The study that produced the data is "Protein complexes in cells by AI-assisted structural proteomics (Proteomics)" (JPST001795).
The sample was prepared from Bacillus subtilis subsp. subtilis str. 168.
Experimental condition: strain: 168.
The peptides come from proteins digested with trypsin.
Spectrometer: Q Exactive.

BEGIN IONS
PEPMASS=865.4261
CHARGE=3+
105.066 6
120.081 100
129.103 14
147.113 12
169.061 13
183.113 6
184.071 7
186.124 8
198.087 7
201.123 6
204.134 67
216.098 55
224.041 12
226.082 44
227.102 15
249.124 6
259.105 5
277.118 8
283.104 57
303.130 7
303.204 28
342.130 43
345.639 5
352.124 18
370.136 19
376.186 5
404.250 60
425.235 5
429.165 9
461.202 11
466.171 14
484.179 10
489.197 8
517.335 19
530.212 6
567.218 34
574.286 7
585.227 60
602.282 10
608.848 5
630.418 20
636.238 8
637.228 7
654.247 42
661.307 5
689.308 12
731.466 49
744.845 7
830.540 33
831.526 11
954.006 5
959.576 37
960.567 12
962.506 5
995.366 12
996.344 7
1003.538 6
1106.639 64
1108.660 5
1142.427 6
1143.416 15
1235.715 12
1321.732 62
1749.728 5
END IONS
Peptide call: AN(-17.03)GGSNTSPEDFLSQFEVTLLTVGK
Confidence in the match: likely, 70%
Runners-up: none
Fragment assignments: 147.113 -> y1 +K; 204.134 -> y2 +G; 303.204 -> y3 +V; 404.250 -> y4 +T; 517.335 -> y5 +L; 630.418 -> y6 +L; 731.466 -> y7 +T; 830.540 -> y8 +V; 959.576 -> y9 +E; 1106.639 -> y10 +F; 1321.732 -> y12 +SQ; 169.061 -> b2 +AN(-17.03); 226.082 -> b3 +G; 283.104 -> b4 +G; 370.136 -> b5 +S; 484.179 -> b6 +N; 585.227 -> b7 +T; 129.103 -> y1-H2O; 186.124 -> y2-H2O; 608.848 -> y11-H2O²⁺; 352.124 -> b5-H2O; 466.171 -> b6-H2O; 567.218 -> b7-H2O; 654.247 -> b8-H2O; 995.366 -> b11-H2O; 1143.416 -> b12-NH3; 198.087 -> a3; 183.113 -> internal LS-H2O; 201.123 -> internal LS; 216.098 -> internal NT; 227.102 -> internal PE; 249.124 -> internal FE-CO; 259.105 -> internal GSN; 277.118 -> internal FE; 303.130 -> internal SNT; 342.130 -> internal PED; 376.186 -> internal DFL; 429.165 -> internal SPED; 489.197 -> internal PEDF; 602.282 -> internal PEDFL; 120.081 -> immonium F